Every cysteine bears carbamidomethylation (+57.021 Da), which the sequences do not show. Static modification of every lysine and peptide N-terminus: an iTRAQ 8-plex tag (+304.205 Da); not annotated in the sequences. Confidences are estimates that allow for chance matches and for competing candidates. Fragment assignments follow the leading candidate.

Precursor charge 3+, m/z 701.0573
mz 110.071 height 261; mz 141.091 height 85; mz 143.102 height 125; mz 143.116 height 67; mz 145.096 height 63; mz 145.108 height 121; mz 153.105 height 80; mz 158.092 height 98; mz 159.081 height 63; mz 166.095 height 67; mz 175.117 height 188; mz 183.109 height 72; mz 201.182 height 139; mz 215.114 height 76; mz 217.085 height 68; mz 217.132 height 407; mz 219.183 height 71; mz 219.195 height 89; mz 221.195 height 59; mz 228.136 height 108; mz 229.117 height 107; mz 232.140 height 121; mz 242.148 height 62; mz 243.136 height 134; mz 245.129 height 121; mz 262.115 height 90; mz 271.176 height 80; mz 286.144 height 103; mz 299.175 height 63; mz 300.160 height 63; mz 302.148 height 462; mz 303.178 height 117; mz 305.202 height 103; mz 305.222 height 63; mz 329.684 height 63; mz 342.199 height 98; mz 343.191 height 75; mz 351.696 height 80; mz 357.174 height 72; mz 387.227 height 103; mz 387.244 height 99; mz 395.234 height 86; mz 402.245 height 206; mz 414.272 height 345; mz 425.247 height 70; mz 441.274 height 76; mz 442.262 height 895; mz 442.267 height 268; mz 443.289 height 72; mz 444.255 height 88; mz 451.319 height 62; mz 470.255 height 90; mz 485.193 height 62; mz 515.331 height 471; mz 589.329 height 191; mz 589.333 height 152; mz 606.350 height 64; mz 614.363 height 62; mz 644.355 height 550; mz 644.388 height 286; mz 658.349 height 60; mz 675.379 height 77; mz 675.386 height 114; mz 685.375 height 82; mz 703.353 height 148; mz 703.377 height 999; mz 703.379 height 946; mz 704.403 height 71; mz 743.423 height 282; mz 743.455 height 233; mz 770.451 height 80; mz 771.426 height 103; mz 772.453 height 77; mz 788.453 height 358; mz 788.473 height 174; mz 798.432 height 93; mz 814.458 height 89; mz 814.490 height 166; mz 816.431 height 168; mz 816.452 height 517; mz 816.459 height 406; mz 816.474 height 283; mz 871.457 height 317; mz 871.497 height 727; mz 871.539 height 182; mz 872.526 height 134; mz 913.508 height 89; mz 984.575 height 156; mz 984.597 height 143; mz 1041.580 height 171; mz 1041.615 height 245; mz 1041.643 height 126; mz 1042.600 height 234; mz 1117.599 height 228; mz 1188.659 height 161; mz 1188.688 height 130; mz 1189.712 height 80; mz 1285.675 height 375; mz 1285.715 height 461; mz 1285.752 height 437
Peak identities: y1+ at 175.117, y2+ at 232.140, y3+ at 303.178, y4+ at 402.245, y5+ at 515.331, y7+ at 743.455, y8+ at 814.490, y9+ at 871.497, y10+ at 984.575, y11+ at 1041.615, y12+ at 1188.659, y13+ at 1285.715, b1+ at 442.267, b2+ at 589.333, b3+ at 703.379, b4+ at 816.474, b5+ at 913.508, b7+ at 1117.599, b9++ at 644.355, y1-NH3+ at 158.092, y2-NH3+ at 215.114, y3-NH3+ at 286.144, b3-H2O+ at 685.375, b3-H2O++ at 343.191, a1+ at 414.272, a3+ at 675.386, a4+ at 788.473, int. LGA at 242.148, int. PFG at 302.148, int. VEL at 342.199, int. GAVE at 357.174, imm(H) at 110.071
Proposed sequence: HFNIPFGLGAVELVAGR (99%)
Mass error: -13.6 ppm; Share of listed intensity explained: 42%; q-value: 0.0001

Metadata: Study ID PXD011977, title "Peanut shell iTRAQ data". Sample species: Arachis hypogaea. Recorded for this sample: run type: fraction series; material: shell; extract: high-pH reversed-phase peptide fraction; itraq channels: mixed treatment conditions. enzyme=trypsin. Which instrument? TripleTOF 5600.